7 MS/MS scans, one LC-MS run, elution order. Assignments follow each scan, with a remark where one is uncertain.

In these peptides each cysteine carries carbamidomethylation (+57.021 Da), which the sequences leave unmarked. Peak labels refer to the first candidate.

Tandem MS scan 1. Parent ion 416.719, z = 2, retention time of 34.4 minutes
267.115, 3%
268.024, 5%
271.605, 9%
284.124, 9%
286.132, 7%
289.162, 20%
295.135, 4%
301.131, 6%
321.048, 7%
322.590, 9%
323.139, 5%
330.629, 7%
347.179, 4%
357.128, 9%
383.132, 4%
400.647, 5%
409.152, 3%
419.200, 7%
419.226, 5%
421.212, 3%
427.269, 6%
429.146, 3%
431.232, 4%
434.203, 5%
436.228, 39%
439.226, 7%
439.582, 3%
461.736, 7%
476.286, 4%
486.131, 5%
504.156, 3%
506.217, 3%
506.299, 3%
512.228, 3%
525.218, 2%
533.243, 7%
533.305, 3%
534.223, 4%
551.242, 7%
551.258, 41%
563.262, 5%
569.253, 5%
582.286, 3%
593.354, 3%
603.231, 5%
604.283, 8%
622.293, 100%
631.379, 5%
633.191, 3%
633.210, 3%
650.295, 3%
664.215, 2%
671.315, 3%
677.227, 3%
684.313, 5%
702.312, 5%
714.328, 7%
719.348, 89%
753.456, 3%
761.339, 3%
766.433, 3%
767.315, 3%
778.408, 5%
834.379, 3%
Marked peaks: 289.162 [y(3)], 436.228 [y(4)], 551.258 [y(5)], 622.293 [y(6)], 719.348 [y(7)], 419.200 [y(4)-NH3], 533.243 [y(5)-H2O], 604.283 [y(6)-H2O], 702.312 [y(7)-NH3], 284.124 [internal PAD]
Proposed peptide: IPADFGGR
How sure: 99%
Elemental formula: C37H57N11O11; Theoretical neutral mass: 831.4239 Da; Species: Flavobacterium johnsoniae

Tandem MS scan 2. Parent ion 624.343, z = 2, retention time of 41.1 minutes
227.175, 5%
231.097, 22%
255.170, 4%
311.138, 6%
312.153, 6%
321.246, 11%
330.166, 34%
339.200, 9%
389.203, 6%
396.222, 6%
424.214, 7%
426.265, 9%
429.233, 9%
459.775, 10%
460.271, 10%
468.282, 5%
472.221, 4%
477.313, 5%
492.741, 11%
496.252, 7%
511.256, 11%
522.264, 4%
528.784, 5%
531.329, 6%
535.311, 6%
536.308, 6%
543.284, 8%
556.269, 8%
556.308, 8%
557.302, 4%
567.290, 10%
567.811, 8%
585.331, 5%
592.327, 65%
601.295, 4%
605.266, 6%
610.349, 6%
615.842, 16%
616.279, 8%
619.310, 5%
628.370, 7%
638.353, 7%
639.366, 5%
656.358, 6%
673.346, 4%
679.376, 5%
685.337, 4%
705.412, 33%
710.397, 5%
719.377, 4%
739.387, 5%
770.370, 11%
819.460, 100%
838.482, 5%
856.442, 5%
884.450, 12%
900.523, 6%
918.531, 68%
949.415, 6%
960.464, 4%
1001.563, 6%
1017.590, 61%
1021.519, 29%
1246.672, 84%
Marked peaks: 535.311 [y(5)], 592.327 [y(6)], 705.412 [y(7)], 819.460 [y(8)], 918.531 [y(9)], 459.775 [y(9)²⁺], 1017.590 [y(10)], 231.097 [b(2)], 330.166 [b(3)], 429.233 [b(4)], 543.284 [b(5)], 656.358 [b(6)], 900.523 [y(9)-H2O], 312.153 [b(3)-H2O], 638.353 [b(6)-H2O], 628.370 [a(6)], 615.842 [p-NH3²⁺], 389.203 [internal TTSV]
Proposed peptide: TEVVNLGTTSVK
How sure: 99%
Elemental formula: C53H94N14O20; Theoretical neutral mass: 1246.6769 Da

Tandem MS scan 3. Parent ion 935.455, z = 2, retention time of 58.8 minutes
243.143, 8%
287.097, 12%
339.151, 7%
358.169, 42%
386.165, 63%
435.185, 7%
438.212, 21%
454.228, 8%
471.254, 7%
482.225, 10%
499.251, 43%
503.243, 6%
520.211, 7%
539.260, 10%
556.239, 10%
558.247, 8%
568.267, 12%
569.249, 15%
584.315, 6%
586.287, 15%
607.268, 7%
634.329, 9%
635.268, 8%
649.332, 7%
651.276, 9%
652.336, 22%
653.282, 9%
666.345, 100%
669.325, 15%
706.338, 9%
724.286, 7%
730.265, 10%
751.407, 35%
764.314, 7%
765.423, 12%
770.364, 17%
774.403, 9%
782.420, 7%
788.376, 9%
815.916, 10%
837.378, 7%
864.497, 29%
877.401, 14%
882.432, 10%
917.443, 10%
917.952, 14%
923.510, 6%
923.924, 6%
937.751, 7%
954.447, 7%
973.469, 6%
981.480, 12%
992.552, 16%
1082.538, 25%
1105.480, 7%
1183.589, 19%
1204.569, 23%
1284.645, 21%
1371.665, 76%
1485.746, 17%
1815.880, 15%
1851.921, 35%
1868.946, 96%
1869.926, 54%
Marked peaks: 666.345 [y(6)], 765.423 [y(7)], 981.480 [y(9)], 1082.538 [y(10)], 1183.589 [y(11)], 1284.645 [y(12)], 1371.665 [y(13)], 287.097 [b(3)], 386.165 [b(4)], 499.251 [b(5)], 586.287 [b(6)], 788.376 [b(8)], 1105.480 [b(11)], 1204.569 [b(12)], 649.332 [y(6)-NH3], 482.225 [b(5)-NH3], 568.267 [b(6)-H2O], 569.249 [b(6)-NH3], 669.325 [b(7)-H2O], 770.364 [b(8)-H2O], 471.254 [a(5)]
Proposed peptide: DGNVISTTTTDVPTSFSK
How sure: 99%
Elemental formula: C79H128N20O32; Theoretical neutral mass: 1868.9004 Da; Species: Flavobacterium johnsoniae

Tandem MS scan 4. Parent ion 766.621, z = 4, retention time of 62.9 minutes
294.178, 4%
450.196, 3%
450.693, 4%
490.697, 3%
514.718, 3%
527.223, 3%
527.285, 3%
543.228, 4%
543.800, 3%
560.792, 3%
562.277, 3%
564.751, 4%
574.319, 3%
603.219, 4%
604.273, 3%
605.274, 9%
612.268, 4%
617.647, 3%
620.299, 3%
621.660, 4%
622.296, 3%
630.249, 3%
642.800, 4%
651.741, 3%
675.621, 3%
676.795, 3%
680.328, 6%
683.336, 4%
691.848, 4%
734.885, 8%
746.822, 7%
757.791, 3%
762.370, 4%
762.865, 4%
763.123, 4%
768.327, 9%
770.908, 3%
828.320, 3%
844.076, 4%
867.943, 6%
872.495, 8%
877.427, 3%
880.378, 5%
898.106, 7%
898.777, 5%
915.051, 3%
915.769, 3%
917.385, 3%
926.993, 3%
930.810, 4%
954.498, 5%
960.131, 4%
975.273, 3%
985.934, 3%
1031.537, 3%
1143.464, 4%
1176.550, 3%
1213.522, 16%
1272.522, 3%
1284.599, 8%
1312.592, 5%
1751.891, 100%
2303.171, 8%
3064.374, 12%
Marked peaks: 294.178 [y(2)], 872.495 [y(8)], 574.319 [y(10)²⁺], 734.885 [y(13)²⁺], 1751.891 [y(16)], 617.647 [y(17)³⁺], 954.498 [y(18)²⁺], 450.196 [b(8)²⁺], 543.228 [b(10)²⁺], 1213.522 [b(12)], 1312.592 [b(13)], 867.943 [y(16)-NH3²⁺], 762.370 [p-NH3⁴⁺]
Proposed peptide: WS[-18.0106]VSGDREDAAGVPDAPSHFQHTAGLVFK
How sure: 10%
Next best: WSVS[-18.0106]GDREDAAGVPDAPSHFQHTAGLVFK 10%; WSVSGD[-18.0106]REDAAGVPDAPSHFQHTAGLVFK 5%; WSVSGDRE[-18.0106]DAAGVPDAPSHFQHTAGLVFK 5%
Positional isomers that this scan does not fully resolve.

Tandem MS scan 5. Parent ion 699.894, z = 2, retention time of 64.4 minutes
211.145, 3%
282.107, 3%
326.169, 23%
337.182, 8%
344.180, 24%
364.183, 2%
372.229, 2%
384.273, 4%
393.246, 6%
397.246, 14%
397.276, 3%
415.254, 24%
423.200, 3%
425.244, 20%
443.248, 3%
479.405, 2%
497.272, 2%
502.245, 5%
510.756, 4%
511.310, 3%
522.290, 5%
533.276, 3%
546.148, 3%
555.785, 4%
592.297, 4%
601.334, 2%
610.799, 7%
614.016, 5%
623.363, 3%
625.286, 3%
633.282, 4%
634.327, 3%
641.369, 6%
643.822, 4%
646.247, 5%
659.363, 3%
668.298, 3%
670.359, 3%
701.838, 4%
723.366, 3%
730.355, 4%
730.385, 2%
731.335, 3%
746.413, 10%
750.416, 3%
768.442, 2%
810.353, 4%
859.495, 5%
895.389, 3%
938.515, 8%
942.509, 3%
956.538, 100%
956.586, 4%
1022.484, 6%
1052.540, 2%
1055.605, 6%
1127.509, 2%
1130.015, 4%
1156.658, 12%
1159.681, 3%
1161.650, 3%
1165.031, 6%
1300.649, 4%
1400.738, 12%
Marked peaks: 659.363 [y(6)], 746.413 [y(7)], 859.495 [y(8)], 956.538 [y(9)], 1055.605 [y(10)], 1156.658 [y(11)], 344.180 [b(3)], 443.248 [b(4)], 641.369 [y(6)-H2O], 938.515 [y(9)-H2O], 326.169 [b(3)-H2O], 425.244 [b(4)-H2O], 522.290 [b(5)-H2O], 415.254 [a(4)], 211.145 [internal PL], 397.246 [internal VPLS]
Proposed peptide: LETVPLSIEVNGK
How sure: 99%
Elemental formula: C62H107N15O21; Theoretical neutral mass: 1397.7766 Da; Species: Flavobacterium johnsoniae

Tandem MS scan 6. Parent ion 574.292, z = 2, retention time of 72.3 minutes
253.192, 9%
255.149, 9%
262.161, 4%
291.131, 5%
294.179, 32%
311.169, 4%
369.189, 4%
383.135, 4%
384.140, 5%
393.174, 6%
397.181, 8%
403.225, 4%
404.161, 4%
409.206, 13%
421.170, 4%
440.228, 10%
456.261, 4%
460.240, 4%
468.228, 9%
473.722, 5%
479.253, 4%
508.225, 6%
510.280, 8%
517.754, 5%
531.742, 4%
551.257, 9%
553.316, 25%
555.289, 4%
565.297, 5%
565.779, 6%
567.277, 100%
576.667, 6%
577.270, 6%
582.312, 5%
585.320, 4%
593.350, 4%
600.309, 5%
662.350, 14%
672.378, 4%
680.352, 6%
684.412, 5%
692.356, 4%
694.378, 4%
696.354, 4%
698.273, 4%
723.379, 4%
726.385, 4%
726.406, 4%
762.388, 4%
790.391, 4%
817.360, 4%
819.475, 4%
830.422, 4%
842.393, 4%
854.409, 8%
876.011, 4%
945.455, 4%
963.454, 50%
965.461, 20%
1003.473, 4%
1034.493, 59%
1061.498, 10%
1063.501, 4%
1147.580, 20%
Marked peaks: 294.179 [y(2)], 409.206 [y(3)], 567.277 [y(5)], 680.352 [y(6)], 963.454 [y(8)], 1034.493 [y(9)], 517.754 [y(9)²⁺], 468.228 [b(4)], 854.409 [b(8)], 662.350 [y(6)-H2O], 945.455 [y(8)-H2O], 473.722 [y(8)-NH3²⁺], 440.228 [a(4)], 565.297 [p-H2O²⁺], 565.779 [p-NH3²⁺], 1147.580 [p], 421.170 [internal TGDF]
Proposed peptide: LAD[-18.0106]WLTGDFK
How sure: 80%

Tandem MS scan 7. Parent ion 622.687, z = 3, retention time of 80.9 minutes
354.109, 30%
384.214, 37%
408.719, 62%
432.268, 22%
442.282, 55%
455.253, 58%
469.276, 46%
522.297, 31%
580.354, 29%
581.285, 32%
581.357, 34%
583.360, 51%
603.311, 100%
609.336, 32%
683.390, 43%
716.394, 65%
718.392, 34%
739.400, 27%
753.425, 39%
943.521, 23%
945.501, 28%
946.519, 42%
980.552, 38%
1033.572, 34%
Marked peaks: 603.311 [y(6)], 716.394 [y(7)], 943.521 [y(10)], 980.552 [b(13)], 1033.572 [b(14)-H2O]
Proposed peptide: GAGIGAVAGGVIGAVLGNN[+0.9840]LGK
How sure: 25%
Next best: GAGIGAVAGGVIGAVLGN[+0.9840]NLGK 20%
Positional isomers that this scan does not fully resolve.

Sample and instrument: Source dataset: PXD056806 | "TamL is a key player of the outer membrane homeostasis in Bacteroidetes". organism=Flavobacterium johnsoniae. The study asks what the TamA-like lipoprotein TamL does in the Bacteroidota Flavobacterium johnsoniae, using an IPTG-controlled TamL depletion strain. Cells were grown with IPTG (TamL expressed) or without it (TamL depleted), and outer membrane fractions and outer membrane vesicles were compared by label-free proteomics, with lipidomics and pull-downs as further analyses. Sample conditions: medium: CYE medium. Enzyme: trypsin. Acquired on timsTOF Pro.